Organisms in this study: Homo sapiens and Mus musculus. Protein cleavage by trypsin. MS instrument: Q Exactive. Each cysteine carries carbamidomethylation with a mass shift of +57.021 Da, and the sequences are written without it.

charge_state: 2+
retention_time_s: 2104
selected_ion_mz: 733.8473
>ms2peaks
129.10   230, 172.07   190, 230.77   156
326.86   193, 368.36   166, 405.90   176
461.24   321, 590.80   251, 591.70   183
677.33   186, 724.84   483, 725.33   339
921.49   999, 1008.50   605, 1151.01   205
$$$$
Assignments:
  921.49 y8
  461.24 y8^2+
  1008.50 y9 +S
  590.80 y11^2+ +TA
  172.07 b2 +NG
  724.84 prec-H2O^2+
  725.33 prec-NH3^2+
Call: NGDTASPKEYTAGR - 90%
Monoisotopic mass: 1465.6797 Da
Explained intensity: 68%
Cleavages seen: 4 of 13
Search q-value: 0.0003
Neutral mass: 1465.680 Da